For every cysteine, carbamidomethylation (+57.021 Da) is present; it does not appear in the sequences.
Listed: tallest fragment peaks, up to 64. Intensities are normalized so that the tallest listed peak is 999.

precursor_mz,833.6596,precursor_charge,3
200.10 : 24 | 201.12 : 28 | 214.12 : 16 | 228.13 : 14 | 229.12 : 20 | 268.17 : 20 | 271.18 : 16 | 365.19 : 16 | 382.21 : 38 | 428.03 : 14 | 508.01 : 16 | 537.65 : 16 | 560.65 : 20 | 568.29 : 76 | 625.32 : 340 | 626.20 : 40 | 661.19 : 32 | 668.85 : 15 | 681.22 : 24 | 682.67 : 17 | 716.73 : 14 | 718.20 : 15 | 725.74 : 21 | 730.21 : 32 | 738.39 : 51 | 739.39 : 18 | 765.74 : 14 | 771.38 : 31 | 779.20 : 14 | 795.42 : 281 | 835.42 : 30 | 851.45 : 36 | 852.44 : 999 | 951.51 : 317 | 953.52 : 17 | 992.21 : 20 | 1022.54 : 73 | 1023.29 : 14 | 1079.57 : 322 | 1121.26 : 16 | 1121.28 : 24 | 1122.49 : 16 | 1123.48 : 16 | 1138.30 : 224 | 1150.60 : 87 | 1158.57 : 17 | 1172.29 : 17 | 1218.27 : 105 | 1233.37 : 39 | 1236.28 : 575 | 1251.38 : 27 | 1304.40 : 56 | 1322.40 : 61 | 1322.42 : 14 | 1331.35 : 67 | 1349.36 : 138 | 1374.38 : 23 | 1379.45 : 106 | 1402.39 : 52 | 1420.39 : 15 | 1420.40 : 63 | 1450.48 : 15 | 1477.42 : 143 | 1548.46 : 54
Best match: M(ox)ES(ph)HS(ph)EDEDLAGAVGGLGWNSR(+6)
P(correct): 98%
Modified residues: oxidation on M1, phosphorylation on S3, phosphorylation on S5 and a heavy SILAC label on R22
Formula: C89[13C]6H147N29O44P2S
Monoisotopic mass: 2497.9554 Da
Explained intensity: 88%
Bonds covered: 14 of 21
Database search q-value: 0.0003
Protein match: Protein HEXIM2 (HEXIM2, Q96MH2)
Protein positions: 49-70
Taxon: Homo sapiens
Order not shown by the fragments: M1-D7, S21-R22
Peak identities:
200.10 → int(AGA)
201.12 → int(DL-CO)
214.12 → int(VGG)
228.13 → int(GAV)
229.12 → int(DL)
268.17 → y2
365.19 → y3-NH3
382.21 → y3
568.29 → y4
625.32 → y5
626.20 → b10-H3PO4++
725.74 → b13-H3PO4++
730.21 → b12-H2O++
738.39 → y6
779.20 → b6-H3PO4
795.42 → y7
835.42 → y8-NH3
852.44 → y8
951.51 → y9
992.21 → b7
1022.54 → y10
1079.57 → y11
1121.26 → b8
1138.30 → b9-H3PO4
1150.60 → y12
1172.29 → b9-CH4SO
1218.27 → b9-H2O
1236.28 → b9
1251.38 → b10-H3PO4
1322.42 → b11-H3PO4
1331.35 → b10-H2O
1349.36 → b10
1379.45 → b12-H3PO4
1402.39 → b11-H2O
1420.40 → b11
1450.48 → b13-H3PO4
1477.42 → b12
1548.46 → b13

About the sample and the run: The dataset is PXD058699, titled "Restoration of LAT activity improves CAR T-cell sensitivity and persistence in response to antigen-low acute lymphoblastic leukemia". The analysed material came from Homo sapiens. Protein digestion was performed with trypsin. MS used: Q Exactive HF-X. Fragment peaks have been charge-reduced to 1+ wherever their charge could be determined.